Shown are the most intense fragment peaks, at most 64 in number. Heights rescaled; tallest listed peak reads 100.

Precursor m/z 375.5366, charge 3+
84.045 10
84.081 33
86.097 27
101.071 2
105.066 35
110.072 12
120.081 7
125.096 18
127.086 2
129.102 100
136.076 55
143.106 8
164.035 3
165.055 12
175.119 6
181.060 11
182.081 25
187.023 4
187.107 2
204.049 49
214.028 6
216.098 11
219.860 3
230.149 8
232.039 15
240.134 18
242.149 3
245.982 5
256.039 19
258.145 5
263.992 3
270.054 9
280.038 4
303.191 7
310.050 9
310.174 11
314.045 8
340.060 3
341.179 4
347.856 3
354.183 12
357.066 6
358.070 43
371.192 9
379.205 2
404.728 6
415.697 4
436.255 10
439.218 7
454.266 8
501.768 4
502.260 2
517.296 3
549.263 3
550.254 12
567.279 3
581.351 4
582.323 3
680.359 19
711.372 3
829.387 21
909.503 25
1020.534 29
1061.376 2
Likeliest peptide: SQTKLQEKY, probability 99%
Modifications: none; Precursor error: +0.6 ppm; Bond coverage: 7 of 8; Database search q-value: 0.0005; Observed mass: 1123.588 Da; Order not fixed by the main ion series: S1-Q2
Peak identities:
84.045: Imm-E-H2O
84.081: Imm-K-NH3
86.097: Imm-L/I
101.071: Imm-Q
136.076: Imm-Y
182.081: y1
216.098: b2
310.174: y2
371.192: int(LQE)
404.728: y6(2+)
439.218: y3
549.263: y4-H2O
550.254: y4-NH3
567.279: y4
680.359: y5
909.503: y7
1020.534: y8-NH3

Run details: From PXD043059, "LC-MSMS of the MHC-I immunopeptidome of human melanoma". Biological source: Homo sapiens. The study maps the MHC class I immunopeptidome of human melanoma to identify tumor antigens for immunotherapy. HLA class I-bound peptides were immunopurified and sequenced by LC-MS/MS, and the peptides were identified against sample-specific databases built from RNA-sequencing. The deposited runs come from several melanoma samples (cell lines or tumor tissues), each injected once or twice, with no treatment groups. Sample conditions: extract: MHC class I immunoprecipitated peptides. Protease: none. Measured on orbitrap.